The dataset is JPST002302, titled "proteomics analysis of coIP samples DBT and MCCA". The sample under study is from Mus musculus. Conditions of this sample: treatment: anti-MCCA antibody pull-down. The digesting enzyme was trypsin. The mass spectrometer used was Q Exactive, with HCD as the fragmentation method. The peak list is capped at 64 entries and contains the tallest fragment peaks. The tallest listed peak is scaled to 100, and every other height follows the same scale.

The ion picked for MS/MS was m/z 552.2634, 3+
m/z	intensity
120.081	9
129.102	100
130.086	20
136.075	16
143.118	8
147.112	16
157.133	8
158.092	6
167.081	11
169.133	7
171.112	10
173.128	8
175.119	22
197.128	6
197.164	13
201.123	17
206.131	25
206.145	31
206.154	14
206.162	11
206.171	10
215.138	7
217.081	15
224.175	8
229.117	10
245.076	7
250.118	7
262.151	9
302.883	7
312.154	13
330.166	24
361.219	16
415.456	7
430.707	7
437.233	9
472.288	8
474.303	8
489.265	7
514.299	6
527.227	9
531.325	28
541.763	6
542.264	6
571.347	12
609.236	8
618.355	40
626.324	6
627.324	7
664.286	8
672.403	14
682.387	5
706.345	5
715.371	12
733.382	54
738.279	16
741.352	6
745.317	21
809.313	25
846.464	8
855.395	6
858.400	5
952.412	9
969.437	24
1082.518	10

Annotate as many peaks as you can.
{"y1 +R": 175.12, "y2 +S": 262.15, "y3 +V": 361.22, "y4 +L": 474.30, "y5 +G": 531.33, "y6 +S": 618.36, "y7 +D": 733.38, "y8 +L": 846.46, "b5": 609.24, "b6 +E": 738.28, "b7 +A": 809.31, "y1-NH3": 158.09, "y5-NH3": 514.30, "y7-H2O": 715.37, "b7-CH4SO": 745.32, "b8-CH4SO": 858.40}

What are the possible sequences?
KM(ox)M(ox)ADEALDSGLVSR (99%)

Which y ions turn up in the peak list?
y1, y2, y3, y4, y5, y6, y7 and y8.

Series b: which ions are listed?
b5, b6 and b7.

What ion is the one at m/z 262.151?
Assignment for m/z 262.151: y2, i.e. the last 2 residues (SR), charge 1+.